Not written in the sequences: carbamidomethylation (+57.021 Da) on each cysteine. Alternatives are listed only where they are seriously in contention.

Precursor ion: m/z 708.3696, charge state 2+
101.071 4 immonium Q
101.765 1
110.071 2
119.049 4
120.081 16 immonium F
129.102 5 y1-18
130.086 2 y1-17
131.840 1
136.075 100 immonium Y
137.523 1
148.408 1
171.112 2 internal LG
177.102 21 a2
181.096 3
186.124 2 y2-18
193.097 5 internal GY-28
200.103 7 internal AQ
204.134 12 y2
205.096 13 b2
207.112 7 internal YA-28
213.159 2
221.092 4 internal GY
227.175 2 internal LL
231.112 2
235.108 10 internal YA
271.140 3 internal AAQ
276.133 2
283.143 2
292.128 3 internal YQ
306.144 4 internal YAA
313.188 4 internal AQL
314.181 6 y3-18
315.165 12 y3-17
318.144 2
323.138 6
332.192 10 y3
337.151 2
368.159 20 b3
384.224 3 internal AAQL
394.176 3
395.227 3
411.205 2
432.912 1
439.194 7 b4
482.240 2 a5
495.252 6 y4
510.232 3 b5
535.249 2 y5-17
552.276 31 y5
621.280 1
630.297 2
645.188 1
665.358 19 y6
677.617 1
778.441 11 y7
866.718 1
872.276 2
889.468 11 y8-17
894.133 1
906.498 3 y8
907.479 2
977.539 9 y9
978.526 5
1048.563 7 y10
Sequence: GFYAAQLLGYQGK
How sure: very high, 99%
Molecular formula: C67H98N16O18
Intensity explained: 87%
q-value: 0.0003
Residues the ladder does not order: G1-F2, G12-K13

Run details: Proteolytic enzyme: trypsin. MS used: Q Exactive. Where isotope peaks gave a fragment's charge, it was converted to its singly charged m/z.